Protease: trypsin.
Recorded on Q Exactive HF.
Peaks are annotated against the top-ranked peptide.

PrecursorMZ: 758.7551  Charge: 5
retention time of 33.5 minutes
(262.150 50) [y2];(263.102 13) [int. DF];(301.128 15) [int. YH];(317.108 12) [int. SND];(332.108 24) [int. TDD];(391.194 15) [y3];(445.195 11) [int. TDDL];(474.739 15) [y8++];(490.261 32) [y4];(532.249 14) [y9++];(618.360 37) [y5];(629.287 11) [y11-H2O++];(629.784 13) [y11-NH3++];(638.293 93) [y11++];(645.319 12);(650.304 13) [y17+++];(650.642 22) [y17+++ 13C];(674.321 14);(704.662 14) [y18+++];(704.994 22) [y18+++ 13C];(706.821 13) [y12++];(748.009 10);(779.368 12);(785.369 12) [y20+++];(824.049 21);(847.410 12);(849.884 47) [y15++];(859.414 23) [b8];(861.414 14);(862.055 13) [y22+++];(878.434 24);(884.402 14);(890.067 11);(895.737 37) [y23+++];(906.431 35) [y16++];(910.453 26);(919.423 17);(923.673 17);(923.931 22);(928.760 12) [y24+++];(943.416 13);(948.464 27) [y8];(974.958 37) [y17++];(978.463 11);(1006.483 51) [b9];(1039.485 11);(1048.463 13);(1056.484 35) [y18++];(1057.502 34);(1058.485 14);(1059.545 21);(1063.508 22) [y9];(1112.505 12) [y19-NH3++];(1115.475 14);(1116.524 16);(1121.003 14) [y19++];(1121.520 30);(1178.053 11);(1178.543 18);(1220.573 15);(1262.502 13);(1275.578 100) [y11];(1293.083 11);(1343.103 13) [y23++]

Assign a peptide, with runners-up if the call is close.
VSNDSKLDFVTDDLEYHLANTHPDDTNDKVESR 0.99

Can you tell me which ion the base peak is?
It is y11 at m/z 1275.578: the last 11 residues (PDDTNDKVESR), charge 1+.

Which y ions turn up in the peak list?
y2, y3, y4, y5, y8, y9, y11, y12, y15, y16, y17, y18, y19, y20, y22, y23 and y24.

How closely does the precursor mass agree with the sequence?
Expected m/z 758.7553; deviation -0.3 ppm.

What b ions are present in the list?
b8 and b9.